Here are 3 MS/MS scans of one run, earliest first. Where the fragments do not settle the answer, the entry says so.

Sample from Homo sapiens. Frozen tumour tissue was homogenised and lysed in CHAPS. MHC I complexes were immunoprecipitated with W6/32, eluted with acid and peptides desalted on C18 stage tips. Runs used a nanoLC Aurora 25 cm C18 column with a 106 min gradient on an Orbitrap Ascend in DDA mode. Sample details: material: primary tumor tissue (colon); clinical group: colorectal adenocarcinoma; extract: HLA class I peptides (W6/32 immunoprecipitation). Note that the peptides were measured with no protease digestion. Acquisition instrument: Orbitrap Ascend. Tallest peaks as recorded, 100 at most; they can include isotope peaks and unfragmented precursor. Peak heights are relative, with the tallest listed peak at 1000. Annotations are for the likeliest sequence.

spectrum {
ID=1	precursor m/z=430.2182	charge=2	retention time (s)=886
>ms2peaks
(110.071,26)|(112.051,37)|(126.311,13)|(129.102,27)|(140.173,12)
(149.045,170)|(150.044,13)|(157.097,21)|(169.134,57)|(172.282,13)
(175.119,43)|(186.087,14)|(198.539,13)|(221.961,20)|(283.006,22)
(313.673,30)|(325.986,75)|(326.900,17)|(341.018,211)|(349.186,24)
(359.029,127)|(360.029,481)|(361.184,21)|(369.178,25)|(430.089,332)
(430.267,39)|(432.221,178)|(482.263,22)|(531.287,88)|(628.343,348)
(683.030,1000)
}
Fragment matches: 175.119 = y1; 361.184 = y3; 432.221 = y4; 531.287 = y5; 628.343 = y6; 349.186 = y7-18^2+
Call: SGSPVAADR (0.98)

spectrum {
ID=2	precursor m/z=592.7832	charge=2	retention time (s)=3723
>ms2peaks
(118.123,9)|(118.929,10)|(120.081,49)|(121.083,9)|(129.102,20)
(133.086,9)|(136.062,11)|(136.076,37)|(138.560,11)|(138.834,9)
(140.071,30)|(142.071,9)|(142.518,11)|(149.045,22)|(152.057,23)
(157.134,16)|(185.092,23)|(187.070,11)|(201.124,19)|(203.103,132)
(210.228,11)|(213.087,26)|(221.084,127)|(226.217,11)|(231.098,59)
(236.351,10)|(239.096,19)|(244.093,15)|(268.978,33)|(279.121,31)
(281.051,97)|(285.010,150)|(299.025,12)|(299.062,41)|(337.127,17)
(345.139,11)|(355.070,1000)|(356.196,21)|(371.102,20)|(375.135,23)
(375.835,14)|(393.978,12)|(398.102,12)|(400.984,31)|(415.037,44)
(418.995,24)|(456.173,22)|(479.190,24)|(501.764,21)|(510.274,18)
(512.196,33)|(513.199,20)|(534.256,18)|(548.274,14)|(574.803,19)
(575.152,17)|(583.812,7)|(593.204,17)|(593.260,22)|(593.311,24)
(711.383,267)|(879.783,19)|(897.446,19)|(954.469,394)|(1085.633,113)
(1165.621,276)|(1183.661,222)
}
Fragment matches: -
Call: no confident match

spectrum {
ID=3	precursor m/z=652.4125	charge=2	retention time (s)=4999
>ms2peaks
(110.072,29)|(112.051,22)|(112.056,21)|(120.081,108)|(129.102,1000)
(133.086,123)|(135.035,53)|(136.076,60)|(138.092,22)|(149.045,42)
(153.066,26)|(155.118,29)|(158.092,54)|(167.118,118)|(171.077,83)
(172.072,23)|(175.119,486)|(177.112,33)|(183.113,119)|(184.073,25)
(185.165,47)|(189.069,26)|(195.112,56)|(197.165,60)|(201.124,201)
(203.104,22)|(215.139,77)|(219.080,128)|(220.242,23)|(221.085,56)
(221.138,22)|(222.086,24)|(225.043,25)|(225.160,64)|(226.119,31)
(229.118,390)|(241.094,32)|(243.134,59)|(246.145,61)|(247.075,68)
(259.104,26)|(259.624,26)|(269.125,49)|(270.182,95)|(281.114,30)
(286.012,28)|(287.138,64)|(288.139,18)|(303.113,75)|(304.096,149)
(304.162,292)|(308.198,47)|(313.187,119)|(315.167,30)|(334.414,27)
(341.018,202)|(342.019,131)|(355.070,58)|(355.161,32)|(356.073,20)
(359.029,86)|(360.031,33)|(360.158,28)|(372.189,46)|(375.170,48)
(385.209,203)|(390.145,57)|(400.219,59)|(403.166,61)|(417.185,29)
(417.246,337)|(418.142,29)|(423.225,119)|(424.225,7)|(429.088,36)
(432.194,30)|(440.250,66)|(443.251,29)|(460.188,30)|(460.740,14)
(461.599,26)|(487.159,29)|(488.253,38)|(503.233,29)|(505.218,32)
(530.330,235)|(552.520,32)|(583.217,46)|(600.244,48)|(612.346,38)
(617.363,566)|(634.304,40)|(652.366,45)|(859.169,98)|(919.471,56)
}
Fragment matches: -
Call: no peptide assigned
Part of the spectrum fits: GVIDMGNSLIER [z=2] - 175.119 = y1; 270.182 = b3; 304.162 = y2; 385.209 = b4; 417.246 = y3; 530.330 = y4; 617.363 = y5; 919.471 = y8